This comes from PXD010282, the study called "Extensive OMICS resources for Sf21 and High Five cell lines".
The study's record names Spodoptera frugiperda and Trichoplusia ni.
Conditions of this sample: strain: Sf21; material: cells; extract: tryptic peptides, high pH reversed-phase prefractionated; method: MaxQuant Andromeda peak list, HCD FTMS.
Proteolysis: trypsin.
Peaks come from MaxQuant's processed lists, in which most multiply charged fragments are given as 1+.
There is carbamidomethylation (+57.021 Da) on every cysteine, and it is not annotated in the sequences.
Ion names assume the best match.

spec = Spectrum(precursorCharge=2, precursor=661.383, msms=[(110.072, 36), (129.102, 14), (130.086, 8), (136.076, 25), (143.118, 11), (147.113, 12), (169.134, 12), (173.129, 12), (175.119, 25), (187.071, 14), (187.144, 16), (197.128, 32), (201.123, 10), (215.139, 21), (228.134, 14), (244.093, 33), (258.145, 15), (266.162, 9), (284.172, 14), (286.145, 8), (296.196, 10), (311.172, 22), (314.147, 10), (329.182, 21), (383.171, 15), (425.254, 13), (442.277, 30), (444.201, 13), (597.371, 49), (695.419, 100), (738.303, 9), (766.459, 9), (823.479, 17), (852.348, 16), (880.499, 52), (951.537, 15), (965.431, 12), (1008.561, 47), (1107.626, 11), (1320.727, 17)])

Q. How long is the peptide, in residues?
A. 15 residues.

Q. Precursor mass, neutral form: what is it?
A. The value is 1320.751 Da, the product of (m/z − 1.00728) and 2.

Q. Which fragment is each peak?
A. 175.12: y1, 442.28: y4, 695.42: y7, 766.46: y8, 823.48: y9, 951.54: y11, 1008.56: y12, 1107.63: y13, 215.14: b2, 425.25: y4-NH3, 197.13: b2-H2O, 296.20: b3-H2O, 187.14: a2, 173.13: int. TV-CO, 201.12: int. TV, 228.13: int. VGA, 258.15: int. TVG, 329.18: int. TVGA

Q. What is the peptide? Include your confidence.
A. LTVGAGGAPGVPAVR
Posterior probability: 99%

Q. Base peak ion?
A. At m/z 695.419: y7, corresponding to the last 7 residues (PGVPAVR), charge 1+.

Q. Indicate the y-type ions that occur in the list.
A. y1, y4, y7, y8, y9, y11, y12 and y13.